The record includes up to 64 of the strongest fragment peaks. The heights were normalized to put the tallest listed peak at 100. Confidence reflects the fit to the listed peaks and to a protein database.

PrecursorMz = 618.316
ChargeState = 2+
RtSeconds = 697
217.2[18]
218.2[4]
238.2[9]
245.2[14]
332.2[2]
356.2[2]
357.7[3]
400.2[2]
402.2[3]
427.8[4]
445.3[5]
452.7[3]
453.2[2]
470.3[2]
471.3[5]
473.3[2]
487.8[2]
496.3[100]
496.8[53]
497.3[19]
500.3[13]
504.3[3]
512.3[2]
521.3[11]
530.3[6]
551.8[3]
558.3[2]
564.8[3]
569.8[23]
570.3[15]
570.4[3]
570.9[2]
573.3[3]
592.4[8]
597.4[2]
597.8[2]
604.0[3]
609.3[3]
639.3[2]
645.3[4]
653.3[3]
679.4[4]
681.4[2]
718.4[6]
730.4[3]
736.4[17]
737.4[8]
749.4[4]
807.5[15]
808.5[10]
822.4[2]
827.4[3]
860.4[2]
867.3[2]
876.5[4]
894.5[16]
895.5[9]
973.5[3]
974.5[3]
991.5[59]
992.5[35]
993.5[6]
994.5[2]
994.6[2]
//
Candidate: PFPSAGSASSSIK
Assignment confidence: 0.99
Monoisotopic mass: 1234.6194 Da; Cleavages seen: 8 of 12; Species: Saccharomyces cerevisiae; Measured neutral mass: 1234.617 Da; Stretches of unproven order: S9-K13
Peaks accounted for:
a2	217.2
b2	245.2
y11^2	496.3
b5	500.3
y5-NH3	504.3
y5	521.3
y12^2	569.8
y6	592.4
y7	679.4
y8-H2O	718.4
y8	736.4
y8+i	737.4
y9	807.5
y10-H2O	876.5
y10	894.5
y10+i	895.5
y11-H2O	973.5
y11-NH3	974.5
y11	991.5
y11+i	992.5

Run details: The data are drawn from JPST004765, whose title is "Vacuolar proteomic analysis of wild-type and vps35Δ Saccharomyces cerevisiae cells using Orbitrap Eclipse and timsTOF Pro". The material is from Saccharomyces cerevisiae. Conditions of this sample: strain: BY4741; material: isolated vacuoles; genotype: vps35 deletion; time: stationary phase. Digested with trypsin. MS2 resolution: low (0.5 m/z tolerance).